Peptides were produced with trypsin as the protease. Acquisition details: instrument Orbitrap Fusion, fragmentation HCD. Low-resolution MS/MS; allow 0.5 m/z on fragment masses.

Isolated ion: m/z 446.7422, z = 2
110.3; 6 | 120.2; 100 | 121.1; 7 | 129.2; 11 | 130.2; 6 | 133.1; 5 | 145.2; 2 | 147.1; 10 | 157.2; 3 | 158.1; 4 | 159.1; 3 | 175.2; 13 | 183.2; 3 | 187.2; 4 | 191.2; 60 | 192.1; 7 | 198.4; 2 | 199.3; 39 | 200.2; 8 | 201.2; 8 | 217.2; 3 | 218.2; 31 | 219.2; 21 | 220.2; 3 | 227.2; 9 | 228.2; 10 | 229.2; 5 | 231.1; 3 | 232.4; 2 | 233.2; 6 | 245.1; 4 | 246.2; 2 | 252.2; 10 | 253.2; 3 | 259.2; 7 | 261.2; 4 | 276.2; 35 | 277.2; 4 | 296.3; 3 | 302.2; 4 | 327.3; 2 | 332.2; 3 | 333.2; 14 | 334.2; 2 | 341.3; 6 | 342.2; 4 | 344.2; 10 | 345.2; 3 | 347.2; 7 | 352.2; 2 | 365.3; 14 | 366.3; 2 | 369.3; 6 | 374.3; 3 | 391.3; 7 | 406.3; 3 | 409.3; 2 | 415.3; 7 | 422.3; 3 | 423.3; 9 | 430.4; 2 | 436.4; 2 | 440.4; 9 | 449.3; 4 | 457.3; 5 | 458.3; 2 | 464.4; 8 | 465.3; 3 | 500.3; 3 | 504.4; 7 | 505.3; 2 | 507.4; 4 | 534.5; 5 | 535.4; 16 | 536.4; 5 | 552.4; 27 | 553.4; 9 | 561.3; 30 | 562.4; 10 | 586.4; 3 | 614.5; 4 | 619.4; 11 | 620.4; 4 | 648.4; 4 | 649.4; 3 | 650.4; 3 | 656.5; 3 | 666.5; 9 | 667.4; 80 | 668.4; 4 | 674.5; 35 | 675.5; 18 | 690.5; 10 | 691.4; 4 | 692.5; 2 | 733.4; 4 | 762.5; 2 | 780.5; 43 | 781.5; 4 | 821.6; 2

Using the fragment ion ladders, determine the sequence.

The precursor at m/z 446.7422 with charge 2+ has a neutral mass of 891.470 Da.

In the y series, reading runs from the C-terminus and begins at water plus a proton (19.018):
y1 147.1: +128.1 = K/Q
y2 218.2: +71.1 = A
y3 333.2: +115.0 = D
y5 561.3: +228.1 = a gap consistent with D + L/I, or E + V, or M + P, or N + N
y6 674.5: +113.2 = L/I
y7 821.6: +147.1 = F
Last y -> MH+ (whole peptide): 70.9 = A

Series: b; read from: N-terminus; start: a proton (1.007):
b2 219.2: +218.2 = a gap consistent with A + F, or A + M(+15.99), or C + D, or M + S
b3 332.2: +113.0 = L/I

From these steps alone: AFL[gap 228.1]DA(K/Q). Each L may be isoleucine.

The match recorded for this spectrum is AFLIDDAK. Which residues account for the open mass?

- ID: calculated 228.111, observed 228.1
Its calculated mass is 891.470 Da, and the precursor gives 891.470.

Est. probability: 99%
Peak annotations: y(1) = 147.1 | y(2) = 218.2 | y(3) = 333.2 | y(5) = 561.3 | y(6) = 674.5 | y(7) = 821.6 | b(2) = 219.2 | b(3) = 332.2 | y(1)-H2O = 129.2 | y(6)-H2O = 656.5 | a(2) = 191.2 | Imm-F = 120.2 | y(5) iso1 = 562.4